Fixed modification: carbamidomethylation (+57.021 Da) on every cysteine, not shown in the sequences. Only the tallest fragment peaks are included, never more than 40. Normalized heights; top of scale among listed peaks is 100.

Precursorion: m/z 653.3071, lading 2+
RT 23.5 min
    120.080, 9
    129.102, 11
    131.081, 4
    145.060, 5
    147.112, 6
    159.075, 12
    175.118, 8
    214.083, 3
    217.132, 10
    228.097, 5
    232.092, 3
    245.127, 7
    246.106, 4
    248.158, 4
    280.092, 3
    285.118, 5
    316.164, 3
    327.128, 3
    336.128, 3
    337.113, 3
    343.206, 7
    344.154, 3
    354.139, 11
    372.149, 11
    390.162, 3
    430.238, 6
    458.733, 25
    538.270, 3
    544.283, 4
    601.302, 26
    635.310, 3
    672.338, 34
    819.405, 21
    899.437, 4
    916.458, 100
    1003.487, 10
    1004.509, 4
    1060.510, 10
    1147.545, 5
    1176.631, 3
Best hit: TGSGSPFAGNSPAR
Confidence in the match: high, 99%
Other contenders: none
Mods: none
Formula: C54H84N18O20
Calculated mass: 1304.6109 Da
Matched intensity: 85%
Backbone bonds with an ion: 11 of 13
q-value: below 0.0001
Source protein: Zinc finger CCCH domain-containing protein 4 (ZC3H4, Q9UPT8)
Protein positions: 1265-1278
Species: Homo sapiens
Ion assignments: 120.080 (imm. F), 131.081 (a2), 145.060 (int GS), 159.075 (b2), 175.118 (y1), 214.083 (int SGS-H2O), 217.132 (int PF-CO), 228.097 (b3-H2O), 232.092 (int SGS), 245.127 (int PF), 246.106 (b3), 285.118 (b4-H2O), 316.164 (int PFA), 343.206 (y3), 372.149 (b5-H2O), 390.162 (b5), 430.238 (y4), 458.733 (y9(2+)), 544.283 (y5), 601.302 (y6), 672.338 (y7), 819.405 (y8), 899.437 (y9-NH3), 916.458 (y9), 1003.487 (y10), 1060.510 (y11), 1147.545 (y12)

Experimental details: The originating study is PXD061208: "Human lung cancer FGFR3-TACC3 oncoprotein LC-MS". The sample analysed here came from Homo sapiens. The sample: strain: A549; material: cell lysate immunoprecipitate; extract: anti-FLAG immunoprecipitation. Enzyme used for proteolysis: trypsin. These are HCD spectra acquired on Orbitrap Exploris 480.